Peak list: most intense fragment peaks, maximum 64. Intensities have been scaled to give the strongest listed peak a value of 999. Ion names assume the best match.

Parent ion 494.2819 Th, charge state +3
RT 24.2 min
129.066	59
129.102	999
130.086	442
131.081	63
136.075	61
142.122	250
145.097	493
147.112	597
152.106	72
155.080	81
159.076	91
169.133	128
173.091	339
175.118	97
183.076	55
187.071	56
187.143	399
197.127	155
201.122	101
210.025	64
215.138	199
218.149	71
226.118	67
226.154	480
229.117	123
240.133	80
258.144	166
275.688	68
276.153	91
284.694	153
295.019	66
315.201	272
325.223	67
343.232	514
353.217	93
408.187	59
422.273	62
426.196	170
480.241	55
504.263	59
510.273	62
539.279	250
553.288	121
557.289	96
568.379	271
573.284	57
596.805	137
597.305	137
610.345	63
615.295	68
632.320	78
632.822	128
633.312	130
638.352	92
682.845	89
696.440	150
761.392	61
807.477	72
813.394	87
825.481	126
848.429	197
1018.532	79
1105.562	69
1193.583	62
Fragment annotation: 147.112 (y1), 343.232 (y3), 568.379 (y5), 284.694 (y5(2+)), 696.440 (y7), 825.481 (y8), 557.289 (b5), 129.102 (y1-H2O), 130.086 (y1-NH3), 325.223 (y3-H2O), 807.477 (y8-H2O), 183.076 (b2-H2O), 426.196 (b4-H2O), 539.279 (b5-H2O), 638.352 (b6-H2O), 173.091 (a2), 226.118 (GAP internal), 422.273 (PKPV internal)
Candidate peptides:
  EAKDLVEGAPKPVK | 90%
Molecular formula: C66H113N17O21; Mass error: -3.9 ppm; Share of listed intensity explained: 44%; Bond coverage: 6 of 13; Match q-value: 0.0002; From protein: Multifunctional fusion protein (rplJL, A0A0K2G9H7); Neutral mass: 1479.824 Da; Residues whose order the peaks leave open: E1-L5, G8-A9, P10-K11, P12-V13
Another precursor seems to contribute: ITASSGLSKEEVEK, charge 3, m/z 493.26; its peaks: 215.138 (b2), 276.153 (y2), 504.263 (y4), 848.429 (y7), 1018.532 (y9), 1105.562 (y10)

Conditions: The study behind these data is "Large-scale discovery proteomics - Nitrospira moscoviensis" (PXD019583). Sample: Nitrospira moscoviensis. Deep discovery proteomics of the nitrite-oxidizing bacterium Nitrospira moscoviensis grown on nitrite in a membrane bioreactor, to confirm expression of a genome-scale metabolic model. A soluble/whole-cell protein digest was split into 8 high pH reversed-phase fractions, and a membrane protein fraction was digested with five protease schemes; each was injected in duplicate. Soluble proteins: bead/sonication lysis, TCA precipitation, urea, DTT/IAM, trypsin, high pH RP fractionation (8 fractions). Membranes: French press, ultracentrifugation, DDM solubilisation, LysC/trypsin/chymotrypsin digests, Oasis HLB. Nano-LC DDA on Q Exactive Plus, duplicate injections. The sample: run type: fraction series; strain: M-1; genome: NZ_CP011801.1; material: cells; medium: NOB mineral salts medium with nitrite; setting: membrane bioreactor, steady state; extract: soluble protein fraction, high pH reversed-phase fractionated; fraction: high pH fraction 2. Proteins were cut into peptides with trypsin.